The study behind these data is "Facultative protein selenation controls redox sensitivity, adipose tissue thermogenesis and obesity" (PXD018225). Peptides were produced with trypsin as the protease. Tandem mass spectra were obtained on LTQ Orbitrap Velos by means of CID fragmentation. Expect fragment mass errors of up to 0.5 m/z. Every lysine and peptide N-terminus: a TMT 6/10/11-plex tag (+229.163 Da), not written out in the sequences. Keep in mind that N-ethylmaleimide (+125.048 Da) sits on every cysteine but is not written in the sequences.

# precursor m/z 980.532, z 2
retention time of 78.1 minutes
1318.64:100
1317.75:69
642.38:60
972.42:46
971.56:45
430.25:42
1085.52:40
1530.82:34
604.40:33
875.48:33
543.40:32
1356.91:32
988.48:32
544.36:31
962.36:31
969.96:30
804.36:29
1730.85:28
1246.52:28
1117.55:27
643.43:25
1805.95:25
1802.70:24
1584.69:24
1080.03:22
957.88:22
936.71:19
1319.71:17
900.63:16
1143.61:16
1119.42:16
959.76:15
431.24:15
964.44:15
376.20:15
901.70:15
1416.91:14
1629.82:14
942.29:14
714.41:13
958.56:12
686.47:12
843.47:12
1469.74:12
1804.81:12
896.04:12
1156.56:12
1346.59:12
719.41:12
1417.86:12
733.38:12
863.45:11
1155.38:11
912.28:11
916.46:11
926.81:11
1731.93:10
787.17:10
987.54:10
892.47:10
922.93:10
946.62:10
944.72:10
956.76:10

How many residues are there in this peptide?
A total of 13 residues.

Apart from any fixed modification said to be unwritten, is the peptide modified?
Negative.

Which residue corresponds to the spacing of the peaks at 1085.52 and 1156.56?
It works out to 71.04, which fits alanine (A) (residue mass 71.04).

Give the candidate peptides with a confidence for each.
TVGNIEELAAECK (very high)

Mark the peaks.
972.42 is b(7) | 971.56 is prec-H2O++ | 430.25 is b(2) | 1085.52 is b(8) | 1530.82 is y(11) | 604.40 is y(2) | 875.48 is y(5) | 1356.91 is b(11) | 988.48 is y(6) | 804.36 is y(4) | 1246.52 is y(8) | 1117.55 is y(7) | 1584.69 is b(12) | 431.24 is b(2) 13C | 376.20 is y(1) | 1629.82 is y(12) | 714.41 is b(5) | 686.47 is a(5) | 843.47 is b(6) | 1156.56 is b(9) | 733.38 is y(3)

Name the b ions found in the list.
b2, b5, b6, b7, b8, b9, b11 and b12.